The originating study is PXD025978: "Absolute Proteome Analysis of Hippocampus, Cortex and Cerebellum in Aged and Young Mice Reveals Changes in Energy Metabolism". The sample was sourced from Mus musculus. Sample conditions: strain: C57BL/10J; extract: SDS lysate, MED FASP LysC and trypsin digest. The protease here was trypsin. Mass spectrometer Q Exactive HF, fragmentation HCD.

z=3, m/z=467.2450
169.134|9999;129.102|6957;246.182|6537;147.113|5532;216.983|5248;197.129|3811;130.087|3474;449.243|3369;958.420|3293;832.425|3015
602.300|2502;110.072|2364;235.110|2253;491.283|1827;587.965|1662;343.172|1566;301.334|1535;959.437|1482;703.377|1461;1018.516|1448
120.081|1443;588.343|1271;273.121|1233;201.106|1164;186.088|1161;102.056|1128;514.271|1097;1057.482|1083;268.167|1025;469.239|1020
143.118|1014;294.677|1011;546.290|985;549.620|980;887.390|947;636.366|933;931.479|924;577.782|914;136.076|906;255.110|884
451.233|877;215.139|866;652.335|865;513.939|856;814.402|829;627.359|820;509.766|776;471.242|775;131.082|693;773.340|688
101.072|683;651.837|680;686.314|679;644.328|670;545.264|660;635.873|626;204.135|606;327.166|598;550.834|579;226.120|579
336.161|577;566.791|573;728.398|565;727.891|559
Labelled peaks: 147.113 is y1, 246.182 is y2, 588.343 is y5, 294.677 is y5++, 703.377 is y6, 832.425 is y7, 931.479 is y8, 1018.516 is y9, 509.766 is y9++, 566.791 is y10++, 602.300 is y11++, 651.837 is y12++, 197.129 is b2, 268.167 is b3, 469.239 is b5, 577.782 is b11++, 129.102 is y1-H2O, 130.087 is y1-NH3, 814.402 is y7-H2O, 451.233 is b5-H2O, 169.134 is a2, 186.088 is internal-AN, 255.110 is internal-ANS-H2O, 273.121 is internal-ANS, 343.172 is internal-DAR, 102.056 is E immonium, 652.335 is y12++ iso1
Best candidate: PVANSVEDARDVK
Confidence in the match: almost certain
Molecular formula: C58H98N18O22
Calculated monoisotopic mass: 1398.7103 Da
Mass error: +2.0 ppm
Explained intensity: 57%
Observed mass: 1398.713 Da
Residues whose order the peaks leave open: A9-D11